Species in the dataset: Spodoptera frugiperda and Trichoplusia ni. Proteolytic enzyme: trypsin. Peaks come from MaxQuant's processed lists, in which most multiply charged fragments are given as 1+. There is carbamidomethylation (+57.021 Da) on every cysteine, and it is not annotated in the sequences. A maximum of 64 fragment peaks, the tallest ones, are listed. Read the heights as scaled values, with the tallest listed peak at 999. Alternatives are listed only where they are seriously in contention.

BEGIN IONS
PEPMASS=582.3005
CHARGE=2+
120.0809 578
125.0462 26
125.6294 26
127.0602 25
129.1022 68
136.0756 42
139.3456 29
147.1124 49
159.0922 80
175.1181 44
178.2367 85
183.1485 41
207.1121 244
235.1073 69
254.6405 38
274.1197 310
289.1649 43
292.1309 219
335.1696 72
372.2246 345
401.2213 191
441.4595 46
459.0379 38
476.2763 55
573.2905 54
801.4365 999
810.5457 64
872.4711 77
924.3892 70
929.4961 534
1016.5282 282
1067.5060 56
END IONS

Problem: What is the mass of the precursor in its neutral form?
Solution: Using (m/z − 1.00728) × 2, the mass is 1162.586 Da.

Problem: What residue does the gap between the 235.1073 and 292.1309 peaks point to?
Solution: A gap of 57.0236 fits glycine (G), residue mass 57.0215.

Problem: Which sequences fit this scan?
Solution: FSGAPLDESLK, confident, 99%

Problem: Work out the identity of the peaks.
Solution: 120.0809 (imm(F)), 129.1022 (y1-H2O), 147.1124 (y1), 207.1121 (a2), 235.1073 (b2), 274.1197 (b3-H2O), 292.1309 (b3), 401.2213 (y7++), 476.2763 (y4), 573.2905 (prec-H2O++), 801.4365 (y7), 872.4711 (y8), 929.4961 (y9), 1016.5282 (y10)